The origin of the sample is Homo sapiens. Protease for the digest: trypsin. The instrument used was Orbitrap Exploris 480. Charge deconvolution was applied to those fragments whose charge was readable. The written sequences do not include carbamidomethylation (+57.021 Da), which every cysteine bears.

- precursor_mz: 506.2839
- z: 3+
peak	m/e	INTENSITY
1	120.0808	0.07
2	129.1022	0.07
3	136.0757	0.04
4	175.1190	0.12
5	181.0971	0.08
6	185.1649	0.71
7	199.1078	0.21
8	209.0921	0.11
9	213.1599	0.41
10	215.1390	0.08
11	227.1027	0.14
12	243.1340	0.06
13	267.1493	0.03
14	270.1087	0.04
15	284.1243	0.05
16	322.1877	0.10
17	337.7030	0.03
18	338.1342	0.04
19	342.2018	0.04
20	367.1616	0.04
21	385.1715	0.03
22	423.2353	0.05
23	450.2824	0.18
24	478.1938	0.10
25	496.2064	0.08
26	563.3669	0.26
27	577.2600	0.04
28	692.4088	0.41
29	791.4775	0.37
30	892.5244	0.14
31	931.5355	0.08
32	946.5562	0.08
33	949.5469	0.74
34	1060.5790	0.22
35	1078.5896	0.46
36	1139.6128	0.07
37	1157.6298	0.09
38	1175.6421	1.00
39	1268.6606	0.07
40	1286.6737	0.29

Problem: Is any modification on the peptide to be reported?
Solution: None.

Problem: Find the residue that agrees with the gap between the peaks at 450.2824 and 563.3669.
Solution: The match is leucine or isoleucine (L/I): gap 113.0845, residue mass 113.0841.

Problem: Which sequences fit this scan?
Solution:
* VLEPEGTVEIKFR - near certain, 99%

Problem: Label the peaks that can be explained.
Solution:
immonium F 120.0808
y1 175.1190
a2 185.1649
int EP-CO 199.1078
int EP-H2O 209.0921
b2 213.1599
int LE-CO 215.1390
int EP 227.1027
int LE 243.1340
int PEG 284.1243
y2 322.1877
y5-H2O(2+) 337.7030
b3 342.2018
int PEGT 385.1715
y3 450.2824
y4 563.3669
y5 692.4088
y6 791.4775
y7 892.5244
y8-H2O 931.5355
y8 949.5469
y9-H2O 1060.5790
y9 1078.5896
y10-H2O 1157.6298
y10 1175.6421
y11-H2O 1286.6737

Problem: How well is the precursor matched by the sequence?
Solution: The calculated m/z comes out at 506.2838, for an error of +0.1 ppm.